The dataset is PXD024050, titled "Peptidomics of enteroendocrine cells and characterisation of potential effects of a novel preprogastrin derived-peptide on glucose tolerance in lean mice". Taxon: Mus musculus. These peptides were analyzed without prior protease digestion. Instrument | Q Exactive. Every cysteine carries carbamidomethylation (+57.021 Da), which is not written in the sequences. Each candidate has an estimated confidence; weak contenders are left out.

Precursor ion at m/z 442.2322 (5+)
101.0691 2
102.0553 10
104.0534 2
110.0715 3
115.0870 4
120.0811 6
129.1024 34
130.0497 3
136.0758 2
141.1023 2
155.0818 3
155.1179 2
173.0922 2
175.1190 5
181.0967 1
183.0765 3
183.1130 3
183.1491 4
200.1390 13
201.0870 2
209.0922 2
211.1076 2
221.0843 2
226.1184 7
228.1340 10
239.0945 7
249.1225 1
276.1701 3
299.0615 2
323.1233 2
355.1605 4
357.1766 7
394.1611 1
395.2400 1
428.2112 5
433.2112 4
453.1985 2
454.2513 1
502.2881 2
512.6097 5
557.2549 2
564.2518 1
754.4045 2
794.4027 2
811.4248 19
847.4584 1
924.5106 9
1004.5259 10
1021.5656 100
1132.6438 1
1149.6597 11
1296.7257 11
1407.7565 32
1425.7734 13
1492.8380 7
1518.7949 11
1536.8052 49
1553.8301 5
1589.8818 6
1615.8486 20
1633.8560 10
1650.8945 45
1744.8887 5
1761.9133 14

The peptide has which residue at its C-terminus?
It is arginine (R).

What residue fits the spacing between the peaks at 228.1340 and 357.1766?
The match is glutamate (E): gap 129.0426, residue mass 129.0426.

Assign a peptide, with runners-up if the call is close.
NLEAEPQEFKPIGTAHNRR
How sure: firm
Alternative assignments: none close

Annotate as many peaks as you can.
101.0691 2 unassigned
102.0553 10 E immonium
104.0534 2 unassigned
110.0715 3 H immonium
115.0870 4 unassigned
120.0811 6 F immonium
129.1024 34 unassigned
130.0497 3 unassigned
136.0758 2 unassigned
141.1023 2 unassigned
155.0818 3 int. TA-H2O
155.1179 2 unassigned
173.0922 2 int. TA
175.1190 5 y1+
181.0967 1 unassigned
183.0765 3 int. EA-H2O
183.1130 3 unassigned
183.1491 4 unassigned
200.1390 13 a2+
201.0870 2 int. EA
209.0922 2 unassigned
211.1076 2 b2-NH3+
221.0843 2 unassigned
226.1184 7 int. PQ
228.1340 10 b2+
239.0945 7 unassigned
249.1225 1 unassigned
276.1701 3 int. FK
299.0615 2 unassigned
323.1233 2 unassigned
355.1605 4 int. EPQ
357.1766 7 b3+
394.1611 1 unassigned
395.2400 1 unassigned
428.2112 5 b4+
433.2112 4 unassigned
453.1985 2 unassigned
454.2513 1 y8-NH3++
502.2881 2 unassigned
512.6097 5 unassigned
557.2549 2 b5+
564.2518 1 unassigned
754.4045 2 y6+
794.4027 2 y7-NH3+
811.4248 19 y7+
847.4584 1 unassigned
924.5106 9 y8+
1004.5259 10 unassigned
1021.5656 100 y9+
1132.6438 1 y10-NH3+
1149.6597 11 y10+
1296.7257 11 y11+
1407.7565 32 y12-H2O+
1425.7734 13 y12+
1492.8380 7 unassigned
1518.7949 11 unassigned
1536.8052 49 y13-NH3+
1553.8301 5 y13+
1589.8818 6 unassigned
1615.8486 20 unassigned
1633.8560 10 y14-NH3+
1650.8945 45 y14+
1744.8887 5 unassigned
1761.9133 14 y15-H2O+

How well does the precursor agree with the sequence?
The deviation from the calculated m/z of 442.2321 is +0.1 ppm.

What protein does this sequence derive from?
PDZ and LIM domain protein 3 (Pdlim3, O70209), residues 104 to 122.